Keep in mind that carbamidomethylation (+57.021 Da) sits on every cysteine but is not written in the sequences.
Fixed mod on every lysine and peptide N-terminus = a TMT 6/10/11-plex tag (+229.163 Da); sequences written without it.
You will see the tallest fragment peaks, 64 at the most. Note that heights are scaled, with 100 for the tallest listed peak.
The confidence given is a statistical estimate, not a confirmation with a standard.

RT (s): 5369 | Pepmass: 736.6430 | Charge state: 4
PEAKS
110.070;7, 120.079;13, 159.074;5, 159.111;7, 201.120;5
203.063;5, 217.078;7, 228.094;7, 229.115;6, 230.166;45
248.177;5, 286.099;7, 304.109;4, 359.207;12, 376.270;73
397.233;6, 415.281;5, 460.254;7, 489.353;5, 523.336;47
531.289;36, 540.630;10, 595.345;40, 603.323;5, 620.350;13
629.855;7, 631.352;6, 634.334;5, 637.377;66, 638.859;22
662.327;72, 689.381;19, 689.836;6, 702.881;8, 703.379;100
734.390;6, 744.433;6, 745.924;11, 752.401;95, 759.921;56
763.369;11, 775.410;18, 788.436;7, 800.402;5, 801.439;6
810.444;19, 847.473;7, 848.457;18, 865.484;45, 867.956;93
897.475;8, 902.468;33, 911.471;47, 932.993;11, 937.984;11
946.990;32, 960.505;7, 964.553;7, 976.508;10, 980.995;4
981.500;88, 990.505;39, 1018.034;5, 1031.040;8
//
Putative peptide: ETAMIGKSELTDSASVLDNFK, 99%
PTMs: only the fixed ones
Theoretical neutral mass: 2942.5879 Da
Mass error: -15.3 ppm
Intensity explained: 88%
Residues whose order the peaks leave open: G6-K7
Ions assigned: 376.270 -> y1+, 523.336 -> y2+, 637.377 -> y3+, 752.401 -> y4+, 865.484 -> y5+, 964.553 -> y6+, 359.207 -> b1+, 460.254 -> b2+, 531.289 -> b3+, 662.327 -> b4+, 775.410 -> b5+, 595.345 -> b7++, 638.859 -> b8++, 703.379 -> b9++, 759.921 -> b10++, 810.444 -> b11++, 867.956 -> b12++, 911.471 -> b13++, 946.990 -> b14++, 990.505 -> b15++, 620.350 -> y3-NH3+, 734.390 -> y4-H2O+, 847.473 -> y5-H2O+, 848.457 -> y5-NH3+, 629.855 -> b8-H2O++, 801.439 -> b11-H2O++, 902.468 -> b13-H2O++, 937.984 -> b14-H2O++, 981.500 -> b15-H2O++, 1031.040 -> b16-H2O++, 634.334 -> a4+, 159.074 -> SA internal, 201.120 -> LD-CO internal, 203.063 -> DS internal, 217.078 -> SE internal, 229.115 -> LD internal, 286.099 -> TDS-H2O internal, 304.109 -> TDS internal, 415.281 -> GK internal, 631.352 -> GKSE internal, 120.079 -> imm F, 230.166 -> whole tag

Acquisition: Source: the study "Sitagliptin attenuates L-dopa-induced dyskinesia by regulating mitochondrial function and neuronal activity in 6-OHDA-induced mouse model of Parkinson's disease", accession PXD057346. Sample species: Mus musculus. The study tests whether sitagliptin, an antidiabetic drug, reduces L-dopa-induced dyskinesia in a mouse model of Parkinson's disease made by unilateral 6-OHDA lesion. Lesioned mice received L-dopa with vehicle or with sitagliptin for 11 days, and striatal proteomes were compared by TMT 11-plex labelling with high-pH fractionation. Conditions of this sample: run type: fraction series; material: striatum; mixed conditions: vehicle + L-dopa and sitagliptin + L-dopa; fraction: fraction 05. Proteolysis: trypsin. Instrument = Orbitrap Exploris 240; fragmentation = HCD.